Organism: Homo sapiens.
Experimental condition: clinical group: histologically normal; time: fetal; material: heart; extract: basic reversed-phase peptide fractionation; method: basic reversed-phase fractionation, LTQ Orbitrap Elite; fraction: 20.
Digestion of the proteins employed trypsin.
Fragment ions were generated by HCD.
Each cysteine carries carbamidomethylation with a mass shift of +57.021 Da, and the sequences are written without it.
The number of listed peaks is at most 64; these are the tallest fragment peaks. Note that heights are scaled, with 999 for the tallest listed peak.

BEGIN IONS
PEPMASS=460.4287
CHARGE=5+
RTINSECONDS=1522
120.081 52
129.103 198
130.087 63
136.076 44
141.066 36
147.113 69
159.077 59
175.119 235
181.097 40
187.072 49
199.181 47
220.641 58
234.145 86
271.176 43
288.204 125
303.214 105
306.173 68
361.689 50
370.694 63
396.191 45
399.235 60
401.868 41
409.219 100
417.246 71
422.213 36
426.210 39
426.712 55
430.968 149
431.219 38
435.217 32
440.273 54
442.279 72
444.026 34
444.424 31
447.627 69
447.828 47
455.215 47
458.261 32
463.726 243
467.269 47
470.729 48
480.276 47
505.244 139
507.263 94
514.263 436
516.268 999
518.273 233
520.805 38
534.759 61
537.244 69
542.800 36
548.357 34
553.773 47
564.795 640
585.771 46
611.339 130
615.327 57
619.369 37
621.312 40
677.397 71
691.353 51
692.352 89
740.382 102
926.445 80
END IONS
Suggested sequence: RLEDFRVDPPM(+15.99)GEEGNHKR 99%
Chemical formula: C96H152N32O32S; Monoisotopic mass: 2297.0971 Da; Matched intensity: 69%
Assignments:
120.081,imm. F
159.077,internal GE-CO
175.119,y1
187.072,internal GE
220.641,y3^2+
303.214,y2
306.173,y5^2+
361.689,y6-H2O^2+
370.694,y6^2+
399.235,b3
409.219,b6^2+
426.210,y7-H2O^2+
435.217,y7^2+
440.273,y3
447.627,parent-CH4SO^5+
447.828,parent-CH4SO^5+ 13C
455.215,y8-NH3^2+
463.726,y8^2+
505.244,y9-CH4SO^2+
507.263,b8-H2O^2+
514.263,b4
516.268,b8^2+
518.273,internal DFRV
537.244,y9^2+
553.773,y10-CH4SO^2+
564.795,b9^2+
585.771,y10^2+
611.339,y5
740.382,y6
926.445,y8